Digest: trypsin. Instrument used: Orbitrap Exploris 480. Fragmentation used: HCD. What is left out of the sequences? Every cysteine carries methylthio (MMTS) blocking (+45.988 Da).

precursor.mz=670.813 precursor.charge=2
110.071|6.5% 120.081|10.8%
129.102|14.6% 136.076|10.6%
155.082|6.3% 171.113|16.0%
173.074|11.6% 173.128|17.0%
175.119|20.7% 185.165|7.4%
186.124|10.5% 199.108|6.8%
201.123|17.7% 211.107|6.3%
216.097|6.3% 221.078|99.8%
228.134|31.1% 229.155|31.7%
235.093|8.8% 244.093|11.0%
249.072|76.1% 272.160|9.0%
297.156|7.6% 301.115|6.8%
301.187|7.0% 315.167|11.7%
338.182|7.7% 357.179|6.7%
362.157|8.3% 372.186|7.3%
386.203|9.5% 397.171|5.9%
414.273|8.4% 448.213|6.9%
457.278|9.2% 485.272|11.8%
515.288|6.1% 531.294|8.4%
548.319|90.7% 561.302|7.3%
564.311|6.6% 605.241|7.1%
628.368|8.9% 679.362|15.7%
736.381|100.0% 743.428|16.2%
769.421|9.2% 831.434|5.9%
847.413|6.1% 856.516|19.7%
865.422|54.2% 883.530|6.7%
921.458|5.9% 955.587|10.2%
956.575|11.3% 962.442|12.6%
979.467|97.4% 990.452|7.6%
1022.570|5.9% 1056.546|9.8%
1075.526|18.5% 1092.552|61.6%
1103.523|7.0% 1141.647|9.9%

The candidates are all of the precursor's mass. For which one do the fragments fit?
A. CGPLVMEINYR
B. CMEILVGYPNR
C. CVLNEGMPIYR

C fits best. b and y ions with a match: 2 for A, 1 for B and 11 for C.

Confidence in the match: high
Fragment ions: immonium Y (136.076) | y1 (175.119) | internal NE-28 (216.097) | a2 (221.078) | internal NE (244.093) | b2 (249.072) | internal NEG (301.115) | y2 (338.182) | internal LNE (357.179) | b3 (362.157) | y4-17 (531.294) | y4 (548.319) | b5 (605.241) | y5 (679.362) | y6 (736.381) | y7-18 (847.413) | y7 (865.422) | y8-17 (962.442) | y8 (979.467) | y9-17 (1075.526) | y9 (1092.552)
Likely interfering peptide: LGGSAVISLEGKPL, 2+, precursor 670.89. Ions: b2 (171.113) | b3 (228.134) | y2 (229.155) | b4 (315.167) | b5 (386.203) | y4 (414.273) | b6 (485.272) | y7 (743.428) | y8 (856.516) | y9 (955.587)